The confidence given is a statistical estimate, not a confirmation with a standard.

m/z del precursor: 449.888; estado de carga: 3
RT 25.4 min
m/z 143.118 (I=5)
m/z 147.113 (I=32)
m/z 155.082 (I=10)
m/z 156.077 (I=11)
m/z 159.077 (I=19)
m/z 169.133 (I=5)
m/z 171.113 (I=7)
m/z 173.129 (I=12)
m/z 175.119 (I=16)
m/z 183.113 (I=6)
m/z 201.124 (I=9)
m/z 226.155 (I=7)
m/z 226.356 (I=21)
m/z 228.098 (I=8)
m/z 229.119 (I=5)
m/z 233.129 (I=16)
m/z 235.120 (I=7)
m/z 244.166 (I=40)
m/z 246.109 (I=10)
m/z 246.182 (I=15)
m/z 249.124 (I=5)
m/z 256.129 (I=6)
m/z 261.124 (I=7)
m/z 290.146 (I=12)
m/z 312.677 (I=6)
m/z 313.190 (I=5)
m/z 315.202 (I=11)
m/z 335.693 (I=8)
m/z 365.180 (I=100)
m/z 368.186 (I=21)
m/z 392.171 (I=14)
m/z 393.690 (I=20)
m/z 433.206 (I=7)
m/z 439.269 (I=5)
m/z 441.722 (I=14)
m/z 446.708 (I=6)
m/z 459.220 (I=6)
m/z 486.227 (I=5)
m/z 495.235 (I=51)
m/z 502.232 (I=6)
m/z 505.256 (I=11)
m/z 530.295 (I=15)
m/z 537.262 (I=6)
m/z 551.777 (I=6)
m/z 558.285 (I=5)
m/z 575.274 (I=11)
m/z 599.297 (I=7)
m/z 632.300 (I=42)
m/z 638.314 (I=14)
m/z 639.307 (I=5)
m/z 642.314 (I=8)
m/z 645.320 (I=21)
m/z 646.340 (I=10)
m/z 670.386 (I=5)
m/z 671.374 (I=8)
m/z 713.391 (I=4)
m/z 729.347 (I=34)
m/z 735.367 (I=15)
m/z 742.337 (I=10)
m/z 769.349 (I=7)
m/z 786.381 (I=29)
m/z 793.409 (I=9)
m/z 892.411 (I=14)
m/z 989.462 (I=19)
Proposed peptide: TGSLPYSHIGC[Carbamidomethyl]R, probability 99%
PTMs: carbamidomethylation on C11 | Bonds covered: 9 of 11 | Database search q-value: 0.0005 | Source protein: Serine/threonine-protein kinase A-Raf (ARAF, P10398) | Organism: Homo sapiens | Observed mass: 1346.642 Da | Order not fixed by the main ion series: T1-G2, G10-C11
Annotated peaks:
159.077 → b2
175.119 → y1
228.098 → b3-H2O
246.109 → b3
365.180 → y6++
368.186 → y9+++
392.171 → y3
446.708 → y7++
486.227 → y8-H2O++
495.235 → y8++
505.256 → y4
551.777 → y9++
642.314 → y5
729.347 → y6
892.411 → y7
989.462 → y8

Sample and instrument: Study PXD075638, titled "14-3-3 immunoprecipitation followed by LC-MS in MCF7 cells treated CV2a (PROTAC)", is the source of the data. The material is from Homo sapiens. Experimental condition: strain: MCF7; material: cells; extract: pan-14-3-3 immunoprecipitation. Enzyme: trypsin. Tandem mass spectra were obtained on Orbitrap Exploris 480 by means of HCD fragmentation.